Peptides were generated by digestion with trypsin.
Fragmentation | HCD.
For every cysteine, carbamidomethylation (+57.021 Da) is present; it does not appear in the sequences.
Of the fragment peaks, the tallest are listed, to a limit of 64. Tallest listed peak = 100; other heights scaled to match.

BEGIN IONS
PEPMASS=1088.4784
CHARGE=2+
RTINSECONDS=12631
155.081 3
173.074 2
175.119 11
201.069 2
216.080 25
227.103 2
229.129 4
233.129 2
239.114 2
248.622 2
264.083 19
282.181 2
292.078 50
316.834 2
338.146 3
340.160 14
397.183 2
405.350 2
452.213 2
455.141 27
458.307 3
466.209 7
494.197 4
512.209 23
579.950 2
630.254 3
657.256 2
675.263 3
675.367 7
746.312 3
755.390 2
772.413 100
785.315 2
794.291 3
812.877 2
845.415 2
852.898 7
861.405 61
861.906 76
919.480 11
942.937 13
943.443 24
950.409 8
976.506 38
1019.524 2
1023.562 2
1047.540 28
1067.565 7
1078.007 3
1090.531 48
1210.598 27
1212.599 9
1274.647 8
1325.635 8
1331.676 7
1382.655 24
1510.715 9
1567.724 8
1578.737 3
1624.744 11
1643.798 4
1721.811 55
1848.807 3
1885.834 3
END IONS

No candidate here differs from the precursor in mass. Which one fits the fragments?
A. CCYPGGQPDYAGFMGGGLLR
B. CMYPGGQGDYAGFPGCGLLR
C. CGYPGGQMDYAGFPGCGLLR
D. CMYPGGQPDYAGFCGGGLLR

B
Matched b and y ions per candidate: 2 for A, 20 for B, 9 for C and 13 for D.

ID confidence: very high, 99%
Matched peaks:
| m/z | ion |
|---|---|
| 155.08 | internal PG |
| 175.12 | y1 |
| 264.08 | a2 |
| 292.08 | b2 |
| 340.16 | internal PGGQ |
| 397.18 | internal PGGQG |
| 455.14 | b3 |
| 458.31 | y4 |
| 512.21 | internal PGGQGD |
| 675.37 | y6 |
| 755.39 | y7-17 |
| 772.41 | y7 |
| 794.29 | b7 |
| 812.88 | y16^2 |
| 852.90 | y17-17^2 |
| 861.41 | y17^2 |
| 861.91 | y17^2 isotope |
| 919.48 | y8 |
| 942.94 | y18^2 |
| 943.44 | y18^2 isotope |
| 976.51 | y9 |
| 1047.54 | y10 |
| 1210.60 | y11 |
| 1325.64 | y12 |
| 1382.66 | y13 |
| 1510.72 | y14 |
| 1567.72 | y15 |
| 1624.74 | y16 |
| 1721.81 | y17 |